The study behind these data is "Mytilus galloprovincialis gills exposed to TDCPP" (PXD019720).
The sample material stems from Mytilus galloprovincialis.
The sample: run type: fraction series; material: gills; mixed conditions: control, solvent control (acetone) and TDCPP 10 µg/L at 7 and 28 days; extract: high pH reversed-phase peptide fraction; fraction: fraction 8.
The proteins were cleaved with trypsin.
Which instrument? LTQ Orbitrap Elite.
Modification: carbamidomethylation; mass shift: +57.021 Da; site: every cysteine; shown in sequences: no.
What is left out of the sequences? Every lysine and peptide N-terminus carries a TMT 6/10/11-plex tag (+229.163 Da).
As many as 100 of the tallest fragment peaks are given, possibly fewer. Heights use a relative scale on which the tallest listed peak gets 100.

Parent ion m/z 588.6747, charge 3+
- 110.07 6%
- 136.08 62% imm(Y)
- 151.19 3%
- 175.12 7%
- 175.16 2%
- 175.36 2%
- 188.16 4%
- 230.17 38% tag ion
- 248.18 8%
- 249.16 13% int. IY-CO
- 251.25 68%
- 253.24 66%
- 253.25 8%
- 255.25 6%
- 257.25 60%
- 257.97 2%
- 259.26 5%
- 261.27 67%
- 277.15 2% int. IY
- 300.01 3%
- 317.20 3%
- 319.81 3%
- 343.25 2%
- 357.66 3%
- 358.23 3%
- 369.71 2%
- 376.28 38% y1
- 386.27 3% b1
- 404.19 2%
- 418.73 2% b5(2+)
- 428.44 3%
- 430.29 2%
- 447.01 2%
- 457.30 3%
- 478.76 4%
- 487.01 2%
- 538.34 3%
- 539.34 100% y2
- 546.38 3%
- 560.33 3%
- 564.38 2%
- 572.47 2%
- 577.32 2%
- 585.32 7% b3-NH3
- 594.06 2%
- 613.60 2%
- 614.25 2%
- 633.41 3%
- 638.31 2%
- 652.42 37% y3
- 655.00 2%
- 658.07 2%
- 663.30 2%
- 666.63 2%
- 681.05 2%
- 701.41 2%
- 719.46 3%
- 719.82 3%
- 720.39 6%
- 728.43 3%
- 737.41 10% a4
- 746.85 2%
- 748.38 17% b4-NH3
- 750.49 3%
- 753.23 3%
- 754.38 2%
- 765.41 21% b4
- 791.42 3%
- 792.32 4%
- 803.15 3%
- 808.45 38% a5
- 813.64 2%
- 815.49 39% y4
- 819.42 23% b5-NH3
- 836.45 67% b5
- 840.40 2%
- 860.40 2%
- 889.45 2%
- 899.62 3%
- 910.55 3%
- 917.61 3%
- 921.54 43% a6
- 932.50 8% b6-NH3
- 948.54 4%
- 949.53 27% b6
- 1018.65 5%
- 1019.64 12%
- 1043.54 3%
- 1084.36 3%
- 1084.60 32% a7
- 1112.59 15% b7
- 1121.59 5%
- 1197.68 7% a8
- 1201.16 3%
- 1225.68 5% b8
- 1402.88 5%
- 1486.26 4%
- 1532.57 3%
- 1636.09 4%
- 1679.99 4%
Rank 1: RESYAIYIYK (0.99)
Mods: only the fixed ones
Backbone bonds with an ion: 7 of 9
Source protein: Histone H2B (H2B, Q6WV85)
Position in protein: 33-42
Protein's organism: Mytilus galloprovincialis
Observed mass: 1763.002 Da
Order taken from the database: E2-Y4